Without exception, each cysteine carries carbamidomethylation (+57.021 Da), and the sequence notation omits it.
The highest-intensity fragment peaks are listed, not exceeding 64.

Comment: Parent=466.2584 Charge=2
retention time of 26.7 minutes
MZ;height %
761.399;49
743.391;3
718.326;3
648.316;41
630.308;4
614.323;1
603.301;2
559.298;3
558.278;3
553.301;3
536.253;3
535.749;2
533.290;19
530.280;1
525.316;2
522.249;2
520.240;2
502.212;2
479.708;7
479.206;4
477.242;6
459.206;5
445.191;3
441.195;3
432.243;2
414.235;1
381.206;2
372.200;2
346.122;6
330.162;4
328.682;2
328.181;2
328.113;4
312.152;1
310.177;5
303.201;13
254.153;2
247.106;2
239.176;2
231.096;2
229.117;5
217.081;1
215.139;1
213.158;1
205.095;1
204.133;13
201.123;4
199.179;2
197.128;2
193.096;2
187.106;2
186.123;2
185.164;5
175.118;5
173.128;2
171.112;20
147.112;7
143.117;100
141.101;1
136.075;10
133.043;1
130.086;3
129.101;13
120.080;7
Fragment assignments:
  143.117 a(2)
  761.399 y(7)
  648.316 y(6)
  171.112 b(2)
  533.290 y(5)
  129.101 y(1)-H2O
  303.201 y(3)
  204.133 y(2)
  147.112 y(1)
  346.122 internal DTE
  459.206 internal IDTE
  229.117 internal ID
  330.162 internal IDT
  201.123 internal ID-CO
  630.308 y(6)-H2O
  328.113 internal DTE-H2O
  743.391 y(7)-H2O
  130.086 y(1)-NH3
  445.191 internal DTEV
  372.200 y(7)-H2O^2
  432.243 y(4)
  186.123 y(2)-H2O
  231.096 internal TE
  381.206 y(7)^2
  187.106 y(2)-NH3
  312.152 internal IDT-H2O
  217.081 internal DT
  414.235 y(4)-H2O
Match: GIIDTEVGK
Reliability: firm, 99%
Close rivals: none
Elemental formula: C40H70N10O15
Mass error: +0.0 ppm
Backbone bonds with an ion: 7 of 8
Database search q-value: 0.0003

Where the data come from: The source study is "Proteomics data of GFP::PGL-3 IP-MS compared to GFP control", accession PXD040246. The sample was prepared from Caenorhabditis elegans. Conditions of this sample: material: embryos; treatment: heat stress (26 °C); extract: GFP-Trap immunoprecipitation. Proteins were digested with trypsin. Acquisition: HCD on Orbitrap Exploris 480.